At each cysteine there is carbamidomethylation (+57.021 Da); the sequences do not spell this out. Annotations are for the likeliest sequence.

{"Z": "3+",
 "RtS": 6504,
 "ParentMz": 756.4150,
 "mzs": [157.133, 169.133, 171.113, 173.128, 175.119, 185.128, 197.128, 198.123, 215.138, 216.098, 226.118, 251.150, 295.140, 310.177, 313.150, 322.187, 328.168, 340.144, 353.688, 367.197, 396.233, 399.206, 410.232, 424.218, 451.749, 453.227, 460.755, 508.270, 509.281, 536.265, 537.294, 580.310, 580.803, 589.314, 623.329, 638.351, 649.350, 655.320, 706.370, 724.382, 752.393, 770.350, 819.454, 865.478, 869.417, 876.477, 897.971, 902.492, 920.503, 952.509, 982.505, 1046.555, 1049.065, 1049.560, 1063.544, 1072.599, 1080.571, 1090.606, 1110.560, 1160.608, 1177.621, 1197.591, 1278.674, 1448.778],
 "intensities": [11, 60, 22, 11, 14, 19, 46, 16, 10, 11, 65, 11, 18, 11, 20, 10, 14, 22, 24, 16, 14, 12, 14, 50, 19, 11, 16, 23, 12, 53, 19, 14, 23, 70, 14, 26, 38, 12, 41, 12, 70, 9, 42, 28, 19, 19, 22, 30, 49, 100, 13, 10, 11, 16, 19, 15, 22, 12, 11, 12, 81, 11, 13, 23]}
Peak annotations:
310.177,y2
367.197,y3
424.218,y4
638.351,y6
752.393,y7
865.478,y8
952.509,y9
1080.571,y10
1177.621,y11
589.314,y11^2
1278.674,y12
1448.778,y14
1049.065,y20^2
171.113,b2
706.370,b7
353.688,b7^2
819.454,b8
410.232,b8^2
876.477,b9
1090.606,b11
1063.544,y10-NH3
580.310,y11-H2O^2
580.803,y11-NH3^2
1072.599,b11-H2O
169.133,PV-CO internal
197.128,PV internal
198.123,PQ-CO internal
215.138,LT internal
216.098,QS internal
226.118,PQ internal
251.150,HI internal
295.140,PQS-H2O internal
313.150,PQS internal
322.187,AHI internal
328.168,PVM internal
340.144,MAH internal
399.206,PVMA internal
453.227,MAHI internal
536.265,PVMAH internal
649.350,PVMAHI internal
1049.560,y20^2+i
Peptide call: GIPVMAHIGLTPQSINTLGGYK (prob. 0.99)
PTMs: none
Molecular formula: C102H167N27O29S
Monoisotopic mass: 2266.2144 Da
Precursor error: +3.9 ppm
Protein: 3-methyl-2-oxobutanoate hydroxymethyltransferase (panB, Q5LWP5)
Position in protein: 136-157

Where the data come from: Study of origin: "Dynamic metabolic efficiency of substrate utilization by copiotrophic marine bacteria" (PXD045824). Species listed for the study: Alteromonas macleodii and Ruegeria pomeroyi DSS-3. The sample: strain: DSS-3; material: cells; medium: glucose + acetate. The sample was digested using trypsin. The experiment used Orbitrap Fusion as its mass spectrometer.